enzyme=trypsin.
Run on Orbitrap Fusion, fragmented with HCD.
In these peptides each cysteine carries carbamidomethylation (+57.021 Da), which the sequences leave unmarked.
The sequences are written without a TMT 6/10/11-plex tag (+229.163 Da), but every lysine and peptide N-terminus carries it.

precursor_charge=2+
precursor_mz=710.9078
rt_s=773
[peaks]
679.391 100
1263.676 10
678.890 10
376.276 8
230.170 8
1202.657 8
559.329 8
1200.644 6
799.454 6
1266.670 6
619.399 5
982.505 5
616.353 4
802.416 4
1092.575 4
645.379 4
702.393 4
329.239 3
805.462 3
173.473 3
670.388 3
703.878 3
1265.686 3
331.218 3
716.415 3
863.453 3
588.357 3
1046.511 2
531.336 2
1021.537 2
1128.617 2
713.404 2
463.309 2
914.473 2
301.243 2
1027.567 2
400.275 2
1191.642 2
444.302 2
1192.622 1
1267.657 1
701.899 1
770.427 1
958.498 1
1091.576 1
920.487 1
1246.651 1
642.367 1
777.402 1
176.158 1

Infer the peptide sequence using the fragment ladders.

The precursor m/z of 710.9078 at charge 2+ translates to a neutral mass of 1419.801 Da.

Stepping through the y ions from the C-terminus, beginning from water plus a proton (19.018):
y1 376.276: +357.258 = K(+229.16)
y2 463.309: +87.033 = S
y? 619.399: +156.090 = a gap that could be R, or G + V
y? 805.462: +186.063 = a gap that could be W, or A + D, or E + G
y? 920.487: +115.025 = D
y? 1021.537: +101.050 = T
y? 1092.575: +71.038 = A
What remains between the final y ion and the whole peptide (MH+)? 328.23 = V with the terminal +229.16

From the N-terminus, the b series, with one proton (1.007) as its origin:
b1 329.239: +328.232 = V with the terminal +229.16
b2 400.275: +71.036 = A
b4 616.353: +216.078 = a gap that could be D + T, or E + S
b? 802.416: +186.063 = a gap that could be W, or A + D, or E + G
b? 958.498: +156.082 = a gap that could be R, or G + V
The last b ion falls 444.30 short of MH+ minus water, which corresponds to a gap that could be K(+229.16) + S

That gives VATD[186.063][156.082]SK; these steps do not settle the rest.

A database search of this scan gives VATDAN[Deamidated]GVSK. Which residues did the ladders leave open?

186.063: AN[Deamidated], 186.064 by calculation
156.082: GV, 156.090 by calculation
Calculated mass 1419.798 Da; observed 1419.801 Da.

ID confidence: high, 95%
Ions assigned: tag ion (230.170), a1 (301.243), b1 (329.239), y1 (376.276), b2 (400.275), y2 (463.309), a4 (588.357), b4 (616.353), y4 (619.399), parent-H2O++ (701.899), parent-NH3++ (702.393), y5-H2O (716.415), b6 (802.416), y6 (805.462), y7 (920.487), b8 (958.498), y8 (1021.537), y9 (1092.575)